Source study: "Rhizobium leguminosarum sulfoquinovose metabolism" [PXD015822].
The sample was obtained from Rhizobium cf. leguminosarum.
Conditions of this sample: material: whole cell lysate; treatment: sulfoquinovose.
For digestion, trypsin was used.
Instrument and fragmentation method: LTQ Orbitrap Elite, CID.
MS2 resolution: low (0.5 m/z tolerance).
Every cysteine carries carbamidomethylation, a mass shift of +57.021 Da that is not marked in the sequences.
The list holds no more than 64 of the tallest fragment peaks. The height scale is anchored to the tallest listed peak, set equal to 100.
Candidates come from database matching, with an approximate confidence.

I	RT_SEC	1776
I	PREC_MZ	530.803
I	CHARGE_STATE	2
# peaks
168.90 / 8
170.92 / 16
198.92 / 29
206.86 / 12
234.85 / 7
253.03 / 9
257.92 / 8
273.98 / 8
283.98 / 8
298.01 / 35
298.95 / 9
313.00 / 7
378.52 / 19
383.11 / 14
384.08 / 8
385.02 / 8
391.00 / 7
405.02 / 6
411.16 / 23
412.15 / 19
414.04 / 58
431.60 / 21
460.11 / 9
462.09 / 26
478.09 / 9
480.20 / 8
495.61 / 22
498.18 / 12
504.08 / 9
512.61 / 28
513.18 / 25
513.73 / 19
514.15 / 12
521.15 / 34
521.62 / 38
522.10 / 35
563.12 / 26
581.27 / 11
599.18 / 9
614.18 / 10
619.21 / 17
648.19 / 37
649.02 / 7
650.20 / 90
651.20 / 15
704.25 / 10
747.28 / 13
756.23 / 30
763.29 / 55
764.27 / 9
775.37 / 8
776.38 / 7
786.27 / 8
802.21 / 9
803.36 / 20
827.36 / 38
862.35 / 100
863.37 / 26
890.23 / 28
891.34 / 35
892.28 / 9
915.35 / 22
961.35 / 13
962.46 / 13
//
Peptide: VVVISTGTER, probability 99%
Modified residues: none
Elemental formula: C45H81N13O16
Cleavages seen: 7 of 9
Neutral mass: 1059.591 Da
Annotation: 198.92 -> b2 | 298.01 -> b3 | 383.11 -> a4 | 405.02 -> y3 | 411.16 -> b4 | 431.60 -> y8(2+) | 462.09 -> y4 | 480.20 -> b5-H2O | 498.18 -> b5 | 521.62 -> precursor-H2O(2+) | 563.12 -> y5 | 581.27 -> b6-H2O | 599.18 -> b6 | 650.20 -> y6 | 651.20 -> y6 isotope | 763.29 -> y7 | 764.27 -> y7 isotope | 862.35 -> y8 | 863.37 -> y8 isotope | 961.35 -> y9